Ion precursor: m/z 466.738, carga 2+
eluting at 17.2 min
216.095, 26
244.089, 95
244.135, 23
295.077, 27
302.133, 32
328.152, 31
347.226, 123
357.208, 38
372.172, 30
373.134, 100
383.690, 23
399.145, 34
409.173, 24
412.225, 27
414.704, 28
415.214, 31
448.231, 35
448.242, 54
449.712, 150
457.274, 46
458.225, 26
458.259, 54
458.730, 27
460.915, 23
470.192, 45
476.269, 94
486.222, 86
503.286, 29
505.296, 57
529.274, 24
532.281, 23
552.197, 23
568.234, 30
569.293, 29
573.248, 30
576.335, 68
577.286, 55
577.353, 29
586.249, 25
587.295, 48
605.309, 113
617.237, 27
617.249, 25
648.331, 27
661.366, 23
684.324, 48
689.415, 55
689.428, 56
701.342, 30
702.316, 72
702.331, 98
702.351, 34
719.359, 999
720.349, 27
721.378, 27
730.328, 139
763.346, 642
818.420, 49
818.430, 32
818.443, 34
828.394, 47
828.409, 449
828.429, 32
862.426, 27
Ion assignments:
- y3, 347.226
- y4, 476.269
- y5, 605.309
- y6, 719.359
- y7, 818.430
- b5, 586.249
- y4-18, 458.259
- y5-18, 587.295
- y6-18, 701.342
- y6-17, 702.331
- b5-18, 568.234
- p-17^2, 458.225
- int. NEE, 373.134
- p-17^2 iso1, 458.730
Assignment: NVNEEISK
Confidence in the match: 99%
Alternatives: none
Chemical formula: C38H65N11O16; Monoisotopic mass: 931.4611 Da; Explained intensity: 37%; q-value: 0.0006; Source protein: Enolase (eno, A0ABY6HQ76); Residues: 70-77
Another precursor seems to contribute: AVDAETAEK, charge 2, m/z 467.23; its peaks: y4 448.242, b5 486.222, y5 577.286, y7 763.346

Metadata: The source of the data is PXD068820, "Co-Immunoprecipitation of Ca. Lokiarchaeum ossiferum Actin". Sample species: Candidatus Lokiarchaeum ossiferum. Digestion: trypsin. For these measurements the instrument was timsTOF HT.